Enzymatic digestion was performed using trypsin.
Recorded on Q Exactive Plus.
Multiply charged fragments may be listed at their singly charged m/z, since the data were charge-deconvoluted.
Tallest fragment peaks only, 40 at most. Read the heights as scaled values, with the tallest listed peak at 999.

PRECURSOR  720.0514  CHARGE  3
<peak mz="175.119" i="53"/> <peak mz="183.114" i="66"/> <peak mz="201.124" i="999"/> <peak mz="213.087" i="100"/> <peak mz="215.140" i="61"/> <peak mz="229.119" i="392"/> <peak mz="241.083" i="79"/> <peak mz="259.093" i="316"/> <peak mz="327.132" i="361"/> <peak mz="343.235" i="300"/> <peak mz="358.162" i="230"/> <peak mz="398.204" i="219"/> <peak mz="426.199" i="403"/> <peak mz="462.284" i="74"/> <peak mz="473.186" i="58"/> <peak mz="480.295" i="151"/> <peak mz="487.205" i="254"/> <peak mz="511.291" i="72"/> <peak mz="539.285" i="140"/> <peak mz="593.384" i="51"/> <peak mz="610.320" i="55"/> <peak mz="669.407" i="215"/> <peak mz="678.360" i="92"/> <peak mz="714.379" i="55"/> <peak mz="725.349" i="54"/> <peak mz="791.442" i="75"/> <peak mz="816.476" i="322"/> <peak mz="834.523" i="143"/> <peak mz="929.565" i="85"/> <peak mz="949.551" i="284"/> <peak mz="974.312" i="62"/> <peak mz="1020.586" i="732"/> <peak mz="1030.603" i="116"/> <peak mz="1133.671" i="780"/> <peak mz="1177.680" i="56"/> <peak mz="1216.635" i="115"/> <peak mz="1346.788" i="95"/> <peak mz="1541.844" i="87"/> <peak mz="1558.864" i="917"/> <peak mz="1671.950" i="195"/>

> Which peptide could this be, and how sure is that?
DLEEIPDNVIADLQIHPVK
Estimated probability: 0.99

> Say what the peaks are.
201.124 = a2; 213.087 = int. PD; 229.119 = b2; 241.083 = int. EE-H2O; 259.093 = int. EE; 327.132 = int. PDN; 343.235 = y3; 358.162 = b3; 426.199 = int. PDNV; 462.284 = y4-H2O; 480.295 = y4; 487.205 = b4; 539.285 = int. PDNVI; 593.384 = y5; 610.320 = int. PDNVIA; 714.379 = precursor-NH3+++; 834.523 = y7; 949.551 = y8; 1020.586 = y9; 1133.671 = y10; 1346.788 = y12; 1541.844 = y14-NH3; 1558.864 = y14; 1671.950 = y15

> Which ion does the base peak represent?
Identity of m/z 201.124: a2 - the first 2 residues (DL), charge 1+, minus CO.

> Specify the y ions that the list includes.
y3, y4, y5, y7, y8, y9, y10, y12, y14 and y15.